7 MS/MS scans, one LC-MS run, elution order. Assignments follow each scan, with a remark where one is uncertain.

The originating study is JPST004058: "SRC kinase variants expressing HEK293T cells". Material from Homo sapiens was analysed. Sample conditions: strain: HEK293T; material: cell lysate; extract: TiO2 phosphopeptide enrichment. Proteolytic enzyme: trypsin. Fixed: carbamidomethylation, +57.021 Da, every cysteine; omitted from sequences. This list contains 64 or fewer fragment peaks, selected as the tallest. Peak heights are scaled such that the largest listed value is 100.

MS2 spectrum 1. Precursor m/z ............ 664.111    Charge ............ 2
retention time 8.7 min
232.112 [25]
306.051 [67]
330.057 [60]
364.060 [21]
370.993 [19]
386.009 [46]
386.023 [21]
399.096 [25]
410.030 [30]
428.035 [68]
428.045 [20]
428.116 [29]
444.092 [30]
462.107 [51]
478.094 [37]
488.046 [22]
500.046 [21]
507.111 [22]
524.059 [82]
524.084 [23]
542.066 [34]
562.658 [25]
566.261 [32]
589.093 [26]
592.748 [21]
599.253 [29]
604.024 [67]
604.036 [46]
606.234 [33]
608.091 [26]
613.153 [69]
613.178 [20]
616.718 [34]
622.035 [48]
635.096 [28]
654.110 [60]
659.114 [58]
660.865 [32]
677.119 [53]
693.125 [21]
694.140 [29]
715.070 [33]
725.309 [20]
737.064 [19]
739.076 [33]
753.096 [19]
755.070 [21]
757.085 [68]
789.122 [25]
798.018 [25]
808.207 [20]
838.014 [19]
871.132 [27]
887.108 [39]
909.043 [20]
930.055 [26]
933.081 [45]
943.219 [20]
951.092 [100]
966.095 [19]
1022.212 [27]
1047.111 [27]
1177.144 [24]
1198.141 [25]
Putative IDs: not identified

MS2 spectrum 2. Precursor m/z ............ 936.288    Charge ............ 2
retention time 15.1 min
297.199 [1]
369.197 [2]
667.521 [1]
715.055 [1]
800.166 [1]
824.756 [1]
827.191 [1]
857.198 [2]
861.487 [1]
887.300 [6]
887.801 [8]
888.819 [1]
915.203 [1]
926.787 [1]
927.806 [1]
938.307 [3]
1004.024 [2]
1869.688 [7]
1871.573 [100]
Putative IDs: unassigned

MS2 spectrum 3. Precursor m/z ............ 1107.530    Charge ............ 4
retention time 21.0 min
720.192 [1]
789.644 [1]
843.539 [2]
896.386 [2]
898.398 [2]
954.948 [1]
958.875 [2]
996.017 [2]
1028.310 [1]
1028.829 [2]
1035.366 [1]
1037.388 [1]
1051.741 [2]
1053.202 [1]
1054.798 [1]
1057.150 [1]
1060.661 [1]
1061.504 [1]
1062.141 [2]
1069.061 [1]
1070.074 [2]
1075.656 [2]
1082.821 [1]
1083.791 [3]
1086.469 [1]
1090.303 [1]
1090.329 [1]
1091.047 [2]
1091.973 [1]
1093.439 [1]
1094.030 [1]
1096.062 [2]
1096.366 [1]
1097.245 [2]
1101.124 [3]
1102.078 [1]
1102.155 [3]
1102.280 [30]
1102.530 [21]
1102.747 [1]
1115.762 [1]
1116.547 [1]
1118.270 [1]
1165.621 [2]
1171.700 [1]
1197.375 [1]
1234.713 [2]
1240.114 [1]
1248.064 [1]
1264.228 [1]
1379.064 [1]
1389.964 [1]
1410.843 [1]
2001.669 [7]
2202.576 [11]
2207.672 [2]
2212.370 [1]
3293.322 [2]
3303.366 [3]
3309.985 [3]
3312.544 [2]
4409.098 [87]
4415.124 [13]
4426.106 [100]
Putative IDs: no reliable match

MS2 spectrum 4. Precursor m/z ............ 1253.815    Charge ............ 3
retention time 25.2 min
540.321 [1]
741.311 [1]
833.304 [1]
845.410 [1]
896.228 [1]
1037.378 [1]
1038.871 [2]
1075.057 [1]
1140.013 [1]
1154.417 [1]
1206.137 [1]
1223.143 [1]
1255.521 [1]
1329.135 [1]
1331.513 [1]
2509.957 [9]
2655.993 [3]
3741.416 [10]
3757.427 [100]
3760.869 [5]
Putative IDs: no confident match

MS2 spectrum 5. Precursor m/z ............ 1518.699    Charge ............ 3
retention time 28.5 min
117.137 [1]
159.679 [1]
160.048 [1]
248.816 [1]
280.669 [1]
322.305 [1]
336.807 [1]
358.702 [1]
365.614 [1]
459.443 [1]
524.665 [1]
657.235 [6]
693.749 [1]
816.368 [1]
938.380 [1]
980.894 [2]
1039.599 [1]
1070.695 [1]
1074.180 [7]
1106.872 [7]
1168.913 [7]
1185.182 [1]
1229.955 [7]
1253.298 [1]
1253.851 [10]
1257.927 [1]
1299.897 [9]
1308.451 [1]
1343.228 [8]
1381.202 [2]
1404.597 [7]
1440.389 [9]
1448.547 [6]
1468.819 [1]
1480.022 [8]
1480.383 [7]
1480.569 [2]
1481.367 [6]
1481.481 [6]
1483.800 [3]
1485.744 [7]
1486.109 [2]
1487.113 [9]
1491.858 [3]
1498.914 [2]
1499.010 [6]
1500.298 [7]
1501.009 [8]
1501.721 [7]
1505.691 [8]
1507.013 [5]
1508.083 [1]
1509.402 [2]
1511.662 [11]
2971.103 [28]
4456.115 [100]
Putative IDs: unknown

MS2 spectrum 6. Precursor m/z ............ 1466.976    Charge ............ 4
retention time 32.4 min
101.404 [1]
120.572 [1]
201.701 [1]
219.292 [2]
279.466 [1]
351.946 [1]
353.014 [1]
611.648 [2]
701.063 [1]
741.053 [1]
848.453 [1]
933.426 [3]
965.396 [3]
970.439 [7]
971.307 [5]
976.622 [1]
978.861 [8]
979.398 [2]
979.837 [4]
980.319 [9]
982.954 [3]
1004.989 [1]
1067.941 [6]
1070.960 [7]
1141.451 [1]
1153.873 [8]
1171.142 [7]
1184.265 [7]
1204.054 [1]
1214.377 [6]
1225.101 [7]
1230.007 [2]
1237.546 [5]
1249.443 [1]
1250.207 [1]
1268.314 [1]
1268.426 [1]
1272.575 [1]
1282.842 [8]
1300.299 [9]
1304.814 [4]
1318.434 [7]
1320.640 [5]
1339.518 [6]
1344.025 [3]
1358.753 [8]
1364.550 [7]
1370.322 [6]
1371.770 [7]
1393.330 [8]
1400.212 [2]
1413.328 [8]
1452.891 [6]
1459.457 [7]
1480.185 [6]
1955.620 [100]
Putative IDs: unidentified

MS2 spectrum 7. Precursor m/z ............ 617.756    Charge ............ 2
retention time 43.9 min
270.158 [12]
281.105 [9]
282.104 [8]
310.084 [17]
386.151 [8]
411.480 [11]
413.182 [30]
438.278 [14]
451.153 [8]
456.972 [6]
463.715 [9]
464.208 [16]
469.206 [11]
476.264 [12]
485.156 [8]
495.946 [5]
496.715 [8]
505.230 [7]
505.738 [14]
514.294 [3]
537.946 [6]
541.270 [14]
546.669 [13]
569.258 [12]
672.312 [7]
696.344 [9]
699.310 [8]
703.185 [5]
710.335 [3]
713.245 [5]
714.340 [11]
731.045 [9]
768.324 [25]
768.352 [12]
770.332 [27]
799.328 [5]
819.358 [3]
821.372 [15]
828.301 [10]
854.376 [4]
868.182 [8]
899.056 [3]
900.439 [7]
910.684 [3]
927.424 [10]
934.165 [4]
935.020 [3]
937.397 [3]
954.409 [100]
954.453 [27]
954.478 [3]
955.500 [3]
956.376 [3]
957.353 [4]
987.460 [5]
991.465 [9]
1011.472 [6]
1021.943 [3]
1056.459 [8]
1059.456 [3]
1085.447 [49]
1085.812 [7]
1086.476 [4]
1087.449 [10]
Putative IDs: unassigned